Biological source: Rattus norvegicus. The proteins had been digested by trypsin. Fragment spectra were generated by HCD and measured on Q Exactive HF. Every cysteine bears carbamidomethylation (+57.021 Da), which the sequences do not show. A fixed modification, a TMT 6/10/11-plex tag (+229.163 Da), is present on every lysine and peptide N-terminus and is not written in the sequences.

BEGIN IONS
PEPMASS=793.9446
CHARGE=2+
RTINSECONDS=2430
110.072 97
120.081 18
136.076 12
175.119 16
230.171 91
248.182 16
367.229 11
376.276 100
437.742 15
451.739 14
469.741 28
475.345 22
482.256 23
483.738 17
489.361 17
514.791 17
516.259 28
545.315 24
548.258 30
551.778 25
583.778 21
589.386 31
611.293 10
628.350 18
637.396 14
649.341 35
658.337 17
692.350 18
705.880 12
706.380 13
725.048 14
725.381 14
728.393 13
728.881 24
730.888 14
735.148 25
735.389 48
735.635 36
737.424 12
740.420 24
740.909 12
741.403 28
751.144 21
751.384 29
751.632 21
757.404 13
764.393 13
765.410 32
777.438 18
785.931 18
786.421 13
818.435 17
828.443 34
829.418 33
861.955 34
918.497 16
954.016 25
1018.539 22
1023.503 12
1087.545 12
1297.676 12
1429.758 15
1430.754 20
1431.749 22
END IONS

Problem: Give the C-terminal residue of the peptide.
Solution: Lysine, K.

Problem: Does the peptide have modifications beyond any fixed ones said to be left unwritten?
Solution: No reportable modification.

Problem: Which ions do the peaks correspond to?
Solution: Imm-H (110.072), cleaved tag (230.171), b1 (367.229), y1 (376.276), b2 (482.256), y2 (489.361), b3 (611.293)

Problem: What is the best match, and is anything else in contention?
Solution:
  HDEAWMVLK (99%)